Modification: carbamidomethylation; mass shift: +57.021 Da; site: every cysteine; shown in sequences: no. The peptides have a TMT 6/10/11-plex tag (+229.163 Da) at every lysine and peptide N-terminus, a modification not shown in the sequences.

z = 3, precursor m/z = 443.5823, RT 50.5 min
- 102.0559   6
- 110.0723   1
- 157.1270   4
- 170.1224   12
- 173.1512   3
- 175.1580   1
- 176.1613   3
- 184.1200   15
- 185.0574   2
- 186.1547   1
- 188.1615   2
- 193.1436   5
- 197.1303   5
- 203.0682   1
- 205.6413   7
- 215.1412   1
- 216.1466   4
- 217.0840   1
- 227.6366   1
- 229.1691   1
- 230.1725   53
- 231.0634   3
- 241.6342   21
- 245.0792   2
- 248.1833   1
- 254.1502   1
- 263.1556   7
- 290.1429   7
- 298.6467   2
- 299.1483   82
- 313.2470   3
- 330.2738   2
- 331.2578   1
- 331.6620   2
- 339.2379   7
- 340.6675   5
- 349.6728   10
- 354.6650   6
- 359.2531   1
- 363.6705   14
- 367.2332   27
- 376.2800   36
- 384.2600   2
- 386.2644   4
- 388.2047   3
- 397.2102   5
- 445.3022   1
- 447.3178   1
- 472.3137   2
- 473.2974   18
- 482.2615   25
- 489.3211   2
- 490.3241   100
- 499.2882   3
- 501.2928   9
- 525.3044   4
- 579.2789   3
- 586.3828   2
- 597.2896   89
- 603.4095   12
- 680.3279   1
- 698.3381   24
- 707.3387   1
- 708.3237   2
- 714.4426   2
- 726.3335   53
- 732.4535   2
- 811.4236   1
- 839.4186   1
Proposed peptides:
- HDDEINK (near certain)
Mods: only the fixed ones; Monoisotopic mass: 1327.7138 Da; Share of listed intensity explained: 83%; Bonds covered: 6 of 6; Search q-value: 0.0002; Protein: Uncharacterized protein (Dhaf_2713, B8FWC7); Species: Desulfitobacterium hafniense; Precursor neutral mass: 1327.725 Da
Ion assignments: 490.3241 y2, 597.2896 b3, 299.1483 b3²⁺, 230.1725 intact tag, 726.3335 b4, 376.2800 y1, 367.2332 b1, 482.2615 b2, 698.3381 a4, 241.6342 b2²⁺, 473.2974 y2-NH3, 184.1200 b1²⁺, 363.6705 b4²⁺, 603.4095 y3, 339.2379 a1, 290.1429 b3-H2O²⁺, 102.0559 immonium E, 354.6650 b4-H2O²⁺, 579.2789 b3-H2O, 231.0634 internal-DD, 472.3137 y2-H2O, 245.0792 internal-DE, 708.3237 b4-H2O, 714.4426 y4-H2O, 732.4535 y4, 586.3828 y3-NH3, 811.4236 a5, 203.0682 internal-DD-CO, 359.2531 y1-NH3, 110.0723 immonium H, 217.0840 internal-DE-CO, 839.4186 b5

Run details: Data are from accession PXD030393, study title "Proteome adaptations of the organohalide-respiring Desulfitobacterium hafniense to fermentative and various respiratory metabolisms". The sample was prepared from Desulfitobacterium hafniense DCB-2. Sample conditions: strain: DCB-2; material: cells; extract: OFF-Gel peptide fraction; fraction: 02. Digestion of the proteins employed trypsin. Which instrument and fragmentation? Orbitrap Fusion Lumos and HCD.